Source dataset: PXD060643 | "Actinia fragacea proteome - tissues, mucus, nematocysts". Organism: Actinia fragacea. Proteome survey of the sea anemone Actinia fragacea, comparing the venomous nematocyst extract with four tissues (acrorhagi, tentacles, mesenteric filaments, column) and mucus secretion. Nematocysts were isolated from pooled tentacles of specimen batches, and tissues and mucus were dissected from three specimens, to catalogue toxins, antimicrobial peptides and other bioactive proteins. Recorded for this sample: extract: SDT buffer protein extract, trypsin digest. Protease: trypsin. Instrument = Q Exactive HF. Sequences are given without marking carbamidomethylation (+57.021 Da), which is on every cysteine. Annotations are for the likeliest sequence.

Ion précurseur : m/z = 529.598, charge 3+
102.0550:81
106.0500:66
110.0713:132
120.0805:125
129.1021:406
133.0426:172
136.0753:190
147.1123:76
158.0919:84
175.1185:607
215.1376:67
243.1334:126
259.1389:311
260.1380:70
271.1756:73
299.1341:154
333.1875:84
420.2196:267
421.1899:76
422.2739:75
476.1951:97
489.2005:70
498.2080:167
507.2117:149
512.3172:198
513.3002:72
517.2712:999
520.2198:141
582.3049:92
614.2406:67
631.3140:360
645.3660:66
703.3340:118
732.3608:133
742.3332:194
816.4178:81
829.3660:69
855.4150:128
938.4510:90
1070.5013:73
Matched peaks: 133.04 [imm C(cam)], 158.09 [y1-NH3], 175.12 [y1], 215.14 [int LT], 259.14 [y5(2+)], 299.13 [int NPS], 333.19 [y3], 420.22 [y4], 422.27 [b4], 517.27 [y5], 582.30 [b5], 614.24 [int PPVCC], 631.31 [y6], 732.36 [y7], 742.33 [b6], 855.42 [b7], 938.45 [b8-H2O], 1070.50 [b9]
Possible identities:
1. KPPVCCLTNPSTGR, 99%
Mods: only the fixed ones
Chemical formula: C65H111N21O21S2
Theoretical neutral mass: 1585.7705 Da
Explained intensity: 60%